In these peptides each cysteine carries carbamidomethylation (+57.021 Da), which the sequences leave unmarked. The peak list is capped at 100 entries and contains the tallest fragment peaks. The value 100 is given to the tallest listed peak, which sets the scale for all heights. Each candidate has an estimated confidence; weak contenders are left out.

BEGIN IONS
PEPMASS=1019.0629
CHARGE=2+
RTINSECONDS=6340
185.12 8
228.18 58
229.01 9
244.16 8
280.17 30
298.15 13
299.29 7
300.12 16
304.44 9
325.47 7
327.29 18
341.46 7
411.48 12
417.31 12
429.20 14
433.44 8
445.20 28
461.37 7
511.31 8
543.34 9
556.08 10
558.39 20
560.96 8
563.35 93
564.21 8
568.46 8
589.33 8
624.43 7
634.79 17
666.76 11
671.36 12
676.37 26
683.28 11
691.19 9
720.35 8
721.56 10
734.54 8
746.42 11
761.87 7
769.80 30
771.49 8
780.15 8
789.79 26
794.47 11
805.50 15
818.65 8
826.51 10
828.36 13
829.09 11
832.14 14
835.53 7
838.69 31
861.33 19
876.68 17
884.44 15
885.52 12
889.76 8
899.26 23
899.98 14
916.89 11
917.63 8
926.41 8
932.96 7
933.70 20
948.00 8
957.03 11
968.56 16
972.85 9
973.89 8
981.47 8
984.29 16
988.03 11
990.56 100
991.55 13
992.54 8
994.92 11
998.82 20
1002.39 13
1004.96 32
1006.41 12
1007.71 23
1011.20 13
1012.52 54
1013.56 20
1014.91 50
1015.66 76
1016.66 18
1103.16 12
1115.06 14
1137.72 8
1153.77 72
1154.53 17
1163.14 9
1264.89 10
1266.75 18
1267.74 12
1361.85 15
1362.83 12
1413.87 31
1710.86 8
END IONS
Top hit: LNVPSIFIYGGSILPGSFR
Probability correct: 99%
Also possible: -
Precursor error: +0.9 ppm | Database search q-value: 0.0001 | Source protein: Dihydroxy-acid dehydratase (ilvD, A0A1P8QVI2) | Protein positions: 143-161 | Species: Methylorubrum extorquens | Precursor neutral mass: 2036.111 Da
Peak assignments: 563.35 y5; 676.37 y6; 876.68 y8; 933.70 y9; 990.56 y10; 1153.77 y11; 1266.75 y12; 1413.87 y13; 1710.86 y16; 228.18 b2; 327.29 b3; 511.31 b5; 624.43 b6; 771.49 b7; 1361.85 b13; 568.46 y11-H2O(2+); 564.21 y5+i; 991.55 y10+i; 1267.74 y12+i; 1362.83 b13+i

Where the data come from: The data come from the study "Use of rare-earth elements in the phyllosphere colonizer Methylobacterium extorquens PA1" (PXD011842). Origin (species): Methylorubrum extorquens PA1. Experimental condition: strain: PA1; material: bacterial cells; setting: in planta (Arabidopsis thaliana phyllosphere). The peptides come from proteins digested with trypsin. The mass spectrometer used was Orbitrap Fusion, with HCD as the fragmentation method. Low-resolution MS/MS; allow 0.5 m/z on fragment masses.